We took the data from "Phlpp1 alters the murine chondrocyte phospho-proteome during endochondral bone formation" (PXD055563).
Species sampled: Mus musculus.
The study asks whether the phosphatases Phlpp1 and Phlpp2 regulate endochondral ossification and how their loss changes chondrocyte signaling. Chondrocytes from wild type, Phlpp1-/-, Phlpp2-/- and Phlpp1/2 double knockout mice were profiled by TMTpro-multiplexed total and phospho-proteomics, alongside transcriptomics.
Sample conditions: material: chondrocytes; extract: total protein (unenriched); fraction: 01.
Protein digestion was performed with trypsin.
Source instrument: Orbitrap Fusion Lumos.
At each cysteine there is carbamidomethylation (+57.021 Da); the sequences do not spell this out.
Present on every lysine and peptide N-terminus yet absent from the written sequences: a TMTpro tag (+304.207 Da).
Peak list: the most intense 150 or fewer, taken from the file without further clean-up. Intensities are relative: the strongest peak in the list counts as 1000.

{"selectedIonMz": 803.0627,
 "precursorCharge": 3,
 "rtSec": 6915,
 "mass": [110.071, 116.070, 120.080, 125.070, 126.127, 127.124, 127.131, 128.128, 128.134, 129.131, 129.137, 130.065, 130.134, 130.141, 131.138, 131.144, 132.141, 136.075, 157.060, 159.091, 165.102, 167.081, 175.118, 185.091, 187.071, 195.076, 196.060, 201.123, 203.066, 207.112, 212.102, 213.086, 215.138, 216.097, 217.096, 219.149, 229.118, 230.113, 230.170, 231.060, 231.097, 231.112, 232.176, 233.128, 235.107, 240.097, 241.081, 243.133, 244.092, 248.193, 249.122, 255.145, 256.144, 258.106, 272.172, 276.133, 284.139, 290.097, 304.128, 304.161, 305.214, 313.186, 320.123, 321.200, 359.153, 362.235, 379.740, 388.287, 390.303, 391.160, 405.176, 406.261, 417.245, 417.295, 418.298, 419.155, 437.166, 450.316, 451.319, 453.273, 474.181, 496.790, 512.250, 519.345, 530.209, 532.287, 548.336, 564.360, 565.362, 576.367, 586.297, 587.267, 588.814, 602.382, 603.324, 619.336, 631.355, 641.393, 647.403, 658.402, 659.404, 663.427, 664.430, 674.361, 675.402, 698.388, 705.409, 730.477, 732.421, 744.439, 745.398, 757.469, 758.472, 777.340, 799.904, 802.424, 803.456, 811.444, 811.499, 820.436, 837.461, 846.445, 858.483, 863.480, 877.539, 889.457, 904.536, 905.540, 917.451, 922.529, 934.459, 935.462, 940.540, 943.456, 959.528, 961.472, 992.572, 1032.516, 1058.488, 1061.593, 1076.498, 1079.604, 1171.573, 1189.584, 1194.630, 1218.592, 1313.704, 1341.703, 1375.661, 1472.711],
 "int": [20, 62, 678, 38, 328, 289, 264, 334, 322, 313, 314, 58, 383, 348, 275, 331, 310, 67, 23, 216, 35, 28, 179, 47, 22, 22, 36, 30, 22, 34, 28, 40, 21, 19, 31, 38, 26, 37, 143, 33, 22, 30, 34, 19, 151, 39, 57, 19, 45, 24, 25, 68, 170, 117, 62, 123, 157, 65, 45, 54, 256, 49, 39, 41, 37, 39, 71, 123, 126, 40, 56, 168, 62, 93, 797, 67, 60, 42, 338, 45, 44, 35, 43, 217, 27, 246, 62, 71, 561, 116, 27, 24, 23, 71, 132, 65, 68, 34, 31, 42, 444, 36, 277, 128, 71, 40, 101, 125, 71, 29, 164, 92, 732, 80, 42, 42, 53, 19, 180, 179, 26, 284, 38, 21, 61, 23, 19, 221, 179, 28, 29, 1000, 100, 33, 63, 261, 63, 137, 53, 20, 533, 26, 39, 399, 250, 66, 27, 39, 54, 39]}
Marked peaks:
175.118	y1 +R
304.161	y2 +E
417.245	y3 +I
603.324	y4 +W
674.361	y5 +A
745.398	y6 +A
846.445	y7 +T
961.472	y8 +D
1076.498	y9 +D
1189.584	y10 +L
1375.661	y11 +W
1472.711	y12 +P
406.261	b1 +T
519.345	b2 +L
576.367	b3 +G
705.409	b4 +E
820.436	b5 +D
935.462	b6 +D
1032.516	b7 +P
1218.592	b8 +W
586.297	y4-NH3
943.456	y8-H2O
1058.488	y9-H2O
1171.573	y10-H2O
917.451	b6-H2O
359.153	internal DTAA
512.250	internal DPWL
159.091	W immonium
305.214	whole tag
126.127	reporter
127.124	reporter
127.131	reporter
128.128	reporter
128.134	reporter
129.131	reporter
129.137	reporter
130.134	reporter
130.141	reporter
131.138	reporter
131.144	reporter
132.141	reporter
Rank 1: TLGEDDPWLDDTAAWIER [0.99]
Modifications: only the fixed ones | Elemental formula: C101[13C]7H160N24[15N]2O36 | Mass error: -0.1 ppm | Bond coverage: 17 of 17 | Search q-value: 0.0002 | Protein match: U4/U6.U5 tri-snRNP-associated protein 1 (Sart1, Q9Z315) | Residues: 189-206 | Precursor neutral mass: 2406.166 Da | Residues whose order the peaks leave open: none
Probable co-eluting peptide: LPSGVFSSDFQEFVNK, charge 3, m/z 803.77; its peaks: y1 451.319, y2 565.362, b3 602.382, b4 659.404, y3 664.430, b5 758.472, y4 811.499, b6 905.540, y5 940.540, b7 992.572, b8 1079.604, b9 1194.630, b10 1341.703